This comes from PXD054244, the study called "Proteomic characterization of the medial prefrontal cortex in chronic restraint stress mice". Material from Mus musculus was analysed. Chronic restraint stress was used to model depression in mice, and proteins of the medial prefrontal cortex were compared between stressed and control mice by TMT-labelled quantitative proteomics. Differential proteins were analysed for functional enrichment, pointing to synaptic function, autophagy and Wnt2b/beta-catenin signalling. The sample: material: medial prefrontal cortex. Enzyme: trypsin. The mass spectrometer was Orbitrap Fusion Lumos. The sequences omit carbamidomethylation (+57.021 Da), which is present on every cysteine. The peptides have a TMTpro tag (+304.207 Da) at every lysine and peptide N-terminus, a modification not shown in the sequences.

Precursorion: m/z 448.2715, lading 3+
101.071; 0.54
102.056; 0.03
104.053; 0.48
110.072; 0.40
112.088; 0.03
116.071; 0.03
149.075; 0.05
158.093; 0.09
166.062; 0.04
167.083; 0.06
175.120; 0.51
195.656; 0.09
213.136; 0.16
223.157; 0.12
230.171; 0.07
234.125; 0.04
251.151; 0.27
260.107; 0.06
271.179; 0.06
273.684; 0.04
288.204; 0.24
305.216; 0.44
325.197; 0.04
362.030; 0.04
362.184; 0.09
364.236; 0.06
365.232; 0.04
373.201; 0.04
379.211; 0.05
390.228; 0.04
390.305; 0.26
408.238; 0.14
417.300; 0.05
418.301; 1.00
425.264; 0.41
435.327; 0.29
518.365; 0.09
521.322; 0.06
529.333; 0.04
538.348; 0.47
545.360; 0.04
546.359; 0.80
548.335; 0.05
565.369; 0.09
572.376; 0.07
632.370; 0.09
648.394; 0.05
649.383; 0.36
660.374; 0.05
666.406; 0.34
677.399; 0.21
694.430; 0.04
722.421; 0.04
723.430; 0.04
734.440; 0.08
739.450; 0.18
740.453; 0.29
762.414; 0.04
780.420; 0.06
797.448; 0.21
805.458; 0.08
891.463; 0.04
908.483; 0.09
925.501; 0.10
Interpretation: LQMQLHLR
P(correct): 99%
PTMs: only the fixed ones
Molecular formula: C53[13C]7H104N16[15N]2O14S
Precursor mass error: +3.8 ppm
Explained intensity: 79%
Bond coverage: 7 of 7
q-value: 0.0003
Precursor neutral mass: 1341.793 Da
Residues the ladder does not order: none
Explained peaks:
- 418.301: b1
- 546.359: b2
- 101.071: imm. Q
- 175.120: y1
- 104.053: imm. M
- 538.348: y4
- 305.216: intact tag
- 425.264: y3
- 110.072: imm. H
- 649.383: y5-NH3
- 666.406: y5
- 251.151: int LH
- 390.305: a1
- 288.204: y2
- 677.399: b3
- 797.448: y6
- 213.136: y3++
- 408.238: y3-NH3
- 223.157: int LH-CO
- 925.501: y7
- 158.093: y1-NH3
- 518.365: a2
- 908.483: y7-NH3
- 805.458: b4
- 271.179: y2-NH3
- 260.107: int QM
- 364.236: int LHL
- 521.322: y4-NH3
- 780.420: y6-NH3
- 379.211: int QLH
- 660.374: b3-NH3
- 529.333: b2-NH3
- 325.197: y5-NH3++
- 112.088: imm. R-NH3